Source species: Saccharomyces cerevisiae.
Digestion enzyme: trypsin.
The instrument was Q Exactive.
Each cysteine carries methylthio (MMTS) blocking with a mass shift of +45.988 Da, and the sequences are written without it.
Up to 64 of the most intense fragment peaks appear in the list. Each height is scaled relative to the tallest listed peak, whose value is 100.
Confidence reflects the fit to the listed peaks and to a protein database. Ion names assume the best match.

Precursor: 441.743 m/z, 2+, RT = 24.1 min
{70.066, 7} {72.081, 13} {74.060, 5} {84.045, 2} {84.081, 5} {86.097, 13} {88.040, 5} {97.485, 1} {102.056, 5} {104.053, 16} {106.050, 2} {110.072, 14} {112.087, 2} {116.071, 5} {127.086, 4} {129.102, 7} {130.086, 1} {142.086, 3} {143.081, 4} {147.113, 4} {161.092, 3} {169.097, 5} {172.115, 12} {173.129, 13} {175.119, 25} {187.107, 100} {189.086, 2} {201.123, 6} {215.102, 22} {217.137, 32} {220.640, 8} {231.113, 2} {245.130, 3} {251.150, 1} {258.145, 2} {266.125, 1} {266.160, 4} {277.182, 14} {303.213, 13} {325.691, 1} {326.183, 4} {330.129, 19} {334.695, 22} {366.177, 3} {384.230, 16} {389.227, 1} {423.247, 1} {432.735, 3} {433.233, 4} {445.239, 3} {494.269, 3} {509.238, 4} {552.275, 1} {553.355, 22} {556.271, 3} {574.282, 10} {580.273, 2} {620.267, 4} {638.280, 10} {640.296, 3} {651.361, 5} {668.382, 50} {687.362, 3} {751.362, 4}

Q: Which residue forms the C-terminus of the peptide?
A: R, arginine.

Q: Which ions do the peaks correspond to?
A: 175.119 [y(1)], 303.213 [y(2)], 553.355 [y(4)], 277.182 [y(4)(2+)], 668.382 [y(5)], 334.695 [y(5)(2+)], 384.230 [y(6)(2+)], 215.102 [b(2)], 330.129 [b(3)], 580.273 [b(5)], 423.247 [y(3)-NH3], 651.361 [y(5)-NH3], 325.691 [y(5)-H2O(2+)], 326.183 [y(5)-NH3(2+)], 88.040 [a(1)], 187.107 [a(2)], 552.275 [a(5)], 432.735 [p-H2O(2+)], 433.233 [p-NH3(2+)], 251.150 [int LH], 266.160 [int HK], 366.177 [int DLH], 494.269 [int DLHK], 72.081 [imm(V)], 84.081 [imm(K-NH3)], 86.097 [imm(L/I)], 110.072 [imm(H)], 112.087 [imm(R-NH3)]

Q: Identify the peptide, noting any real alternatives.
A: DVDLHKR
Confidence: high
Other candidates: none in contention

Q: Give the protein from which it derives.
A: Small ribosomal subunit protein uS13A (RPS18A, P0CX55), residues 51 to 57.

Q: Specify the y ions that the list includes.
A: y1, y2, y4, y5 and y6.

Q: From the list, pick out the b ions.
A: b2, b3 and b5.